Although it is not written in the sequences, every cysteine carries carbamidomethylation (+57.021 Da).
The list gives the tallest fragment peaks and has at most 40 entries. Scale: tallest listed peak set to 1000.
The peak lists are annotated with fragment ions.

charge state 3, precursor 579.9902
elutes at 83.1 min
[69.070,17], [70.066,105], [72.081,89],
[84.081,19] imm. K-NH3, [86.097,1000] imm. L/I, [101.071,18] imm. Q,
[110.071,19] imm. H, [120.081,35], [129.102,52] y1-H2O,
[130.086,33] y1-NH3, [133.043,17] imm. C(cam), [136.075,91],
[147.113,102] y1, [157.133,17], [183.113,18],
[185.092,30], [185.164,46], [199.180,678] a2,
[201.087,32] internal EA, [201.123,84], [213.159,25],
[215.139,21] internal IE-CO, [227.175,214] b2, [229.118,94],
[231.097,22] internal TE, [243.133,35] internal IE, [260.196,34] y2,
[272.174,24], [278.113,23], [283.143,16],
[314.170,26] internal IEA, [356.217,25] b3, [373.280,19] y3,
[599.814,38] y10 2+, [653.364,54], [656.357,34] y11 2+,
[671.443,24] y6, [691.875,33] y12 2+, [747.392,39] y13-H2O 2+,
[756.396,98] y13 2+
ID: LIEALCTEHGIQLIK (prob. 0.99)
Theoretical neutral mass: 1736.9495 Da
Error: -0.4 ppm
Bonds covered: 8 of 14
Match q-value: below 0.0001
Protein: 40S ribosomal protein S12 (CNAG_02754, J9VID8)
Position in protein: 81-95
Order not shown by the fragments: C6-H9, G10-Q12

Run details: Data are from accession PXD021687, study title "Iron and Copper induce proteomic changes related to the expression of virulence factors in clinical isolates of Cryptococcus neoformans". Species of origin: Cryptococcus neoformans VNI. Conditions of this sample: strain: clinical isolate 2807 (VNI); material: cytoplasmic protein extract of yeast cells; medium: minimal medium. Proteins were subjected to digestion with trypsin. Which instrument? Q Exactive HF.